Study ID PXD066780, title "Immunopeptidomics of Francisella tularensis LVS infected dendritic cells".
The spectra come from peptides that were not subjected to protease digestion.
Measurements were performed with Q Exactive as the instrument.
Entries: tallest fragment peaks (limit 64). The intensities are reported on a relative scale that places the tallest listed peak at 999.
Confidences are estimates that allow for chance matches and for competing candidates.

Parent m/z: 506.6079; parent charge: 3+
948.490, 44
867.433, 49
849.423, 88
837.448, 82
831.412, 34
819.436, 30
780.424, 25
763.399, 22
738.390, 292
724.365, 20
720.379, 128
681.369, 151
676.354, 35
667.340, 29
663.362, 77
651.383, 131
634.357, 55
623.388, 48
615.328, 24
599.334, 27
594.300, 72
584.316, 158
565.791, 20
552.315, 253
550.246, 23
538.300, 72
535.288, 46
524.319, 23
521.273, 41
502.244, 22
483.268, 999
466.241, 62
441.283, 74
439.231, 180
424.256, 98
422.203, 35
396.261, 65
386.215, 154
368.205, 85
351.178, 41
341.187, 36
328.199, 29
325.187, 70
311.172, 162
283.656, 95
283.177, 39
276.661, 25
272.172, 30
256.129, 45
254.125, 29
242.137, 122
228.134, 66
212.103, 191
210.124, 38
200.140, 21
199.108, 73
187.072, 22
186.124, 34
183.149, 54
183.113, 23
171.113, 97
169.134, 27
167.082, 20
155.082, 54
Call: LPNVQVEGPTPNRP, 99%
Molecular formula: C66H108N20O21 | Calculated monoisotopic mass: 1516.7998 Da | Error: +1.4 ppm | Bonds covered: 10 of 13 | Protein: Cytokine receptor common subunit beta (Csf2rb, P26955) | Residues: 569-582 | Protein's organism: Mus musculus | Stretches of unproven order: L1-N3, R13-P14
Marked peaks: 483.268 = y4 | 738.390 = y7 | 552.315 = b5 | 212.103 = internal PN | 439.231 = internal PNVQ | 311.172 = internal PNV | 584.316 = y5 | 386.215 = y3 | 681.369 = y6 | 651.383 = b6 | 720.379 = y7-18 | 242.137 = y4^2 | 424.256 = b4 | 171.113 = internal PT-28 | 283.656 = y5-18^2 | 849.423 = y8-18 | 368.205 = y3-18 | 837.448 = b8 | 663.362 = y6-18 | 199.108 = internal PT | 538.300 = internal PNVQV | 325.187 = b3 | 228.134 = internal VQ | 396.261 = a4 | 466.241 = y4-17 | 634.357 = b6-17 | 155.082 = internal GP | 183.149 = a2 | 867.433 = y8 | 623.388 = a6 | 535.288 = b5-17 | 256.129 = internal GPT | 948.490 = y9-18 | 341.187 = y6^2 | 272.172 = y2 | 819.436 = b8-18 | 667.340 = internal PNVQVE | 780.424 = b7 | 524.319 = a5 | 763.399 = b7-17 | 187.072 = internal EG | 200.140 = internal VQ-28